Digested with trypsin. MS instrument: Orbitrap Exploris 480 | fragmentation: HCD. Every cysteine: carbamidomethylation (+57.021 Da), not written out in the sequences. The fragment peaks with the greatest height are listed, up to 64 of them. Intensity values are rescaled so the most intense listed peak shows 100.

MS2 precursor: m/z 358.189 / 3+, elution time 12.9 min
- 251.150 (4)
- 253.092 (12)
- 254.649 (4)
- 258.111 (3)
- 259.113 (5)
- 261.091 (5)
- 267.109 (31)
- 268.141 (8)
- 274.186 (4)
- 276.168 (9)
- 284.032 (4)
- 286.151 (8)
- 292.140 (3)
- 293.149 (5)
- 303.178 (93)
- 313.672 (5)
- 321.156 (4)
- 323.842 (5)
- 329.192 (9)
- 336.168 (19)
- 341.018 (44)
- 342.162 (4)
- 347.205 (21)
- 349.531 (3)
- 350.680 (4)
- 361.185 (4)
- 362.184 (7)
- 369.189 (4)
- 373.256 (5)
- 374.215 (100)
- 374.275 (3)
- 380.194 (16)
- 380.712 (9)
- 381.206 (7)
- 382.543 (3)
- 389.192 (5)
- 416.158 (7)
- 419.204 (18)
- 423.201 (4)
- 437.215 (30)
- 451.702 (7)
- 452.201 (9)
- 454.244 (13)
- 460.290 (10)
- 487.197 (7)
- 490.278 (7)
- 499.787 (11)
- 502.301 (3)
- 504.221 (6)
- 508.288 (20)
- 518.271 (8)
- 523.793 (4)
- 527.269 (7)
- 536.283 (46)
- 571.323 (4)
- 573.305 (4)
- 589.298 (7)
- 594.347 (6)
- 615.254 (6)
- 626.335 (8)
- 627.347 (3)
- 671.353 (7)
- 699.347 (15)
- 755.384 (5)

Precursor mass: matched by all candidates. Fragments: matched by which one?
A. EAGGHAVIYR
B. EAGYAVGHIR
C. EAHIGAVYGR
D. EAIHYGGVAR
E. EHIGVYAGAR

It is E, EHIGVYAGAR. The number of matched b and y ions is 1 for A, 1 for B, 0 for C, 1 for D and 7 for E.

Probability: 99%
Matched peaks: y4 (374.215); y3 (303.178); b5 (536.283); b2 (267.109); b4 (437.215); a5 (508.288); b4-H2O (419.204); b3 (380.194); b6 (699.347); b5-H2O (518.271); y3-NH3 (286.151); b3-H2O (362.184); a6 (671.353); int HI (251.150)